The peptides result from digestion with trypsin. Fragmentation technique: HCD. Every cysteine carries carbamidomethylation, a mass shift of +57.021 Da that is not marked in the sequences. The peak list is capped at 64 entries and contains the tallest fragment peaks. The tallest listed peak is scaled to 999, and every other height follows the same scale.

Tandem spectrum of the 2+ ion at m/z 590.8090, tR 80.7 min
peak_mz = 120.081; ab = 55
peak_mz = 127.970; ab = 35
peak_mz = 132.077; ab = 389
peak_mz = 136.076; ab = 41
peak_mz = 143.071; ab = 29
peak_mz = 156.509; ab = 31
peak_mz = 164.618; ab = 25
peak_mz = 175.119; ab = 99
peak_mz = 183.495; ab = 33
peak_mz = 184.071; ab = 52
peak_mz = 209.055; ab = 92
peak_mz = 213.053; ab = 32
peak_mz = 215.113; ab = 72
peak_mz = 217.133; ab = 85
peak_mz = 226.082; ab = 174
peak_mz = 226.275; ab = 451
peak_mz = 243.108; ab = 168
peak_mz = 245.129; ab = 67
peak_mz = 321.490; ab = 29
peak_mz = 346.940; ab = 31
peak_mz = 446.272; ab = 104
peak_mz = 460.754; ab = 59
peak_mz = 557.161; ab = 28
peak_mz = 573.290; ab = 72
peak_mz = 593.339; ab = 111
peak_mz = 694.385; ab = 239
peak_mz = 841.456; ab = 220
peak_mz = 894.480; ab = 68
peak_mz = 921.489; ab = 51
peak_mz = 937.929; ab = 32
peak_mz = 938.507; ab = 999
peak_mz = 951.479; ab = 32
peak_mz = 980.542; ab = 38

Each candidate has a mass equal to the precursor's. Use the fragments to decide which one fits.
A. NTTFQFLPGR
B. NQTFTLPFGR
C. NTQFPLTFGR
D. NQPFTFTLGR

Best fit: D

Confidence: 99%
Interpreted peaks: 175.119 is y1; 446.272 is y4; 593.339 is y5; 694.385 is y6; 841.456 is y7; 938.507 is y8; 243.108 is b2; 921.489 is y8-NH3; 460.754 is y8-H2O++; 226.082 is b2-NH3; 215.113 is a2; 217.133 is int(PF-CO); 245.129 is int(PF); 120.081 is Imm-F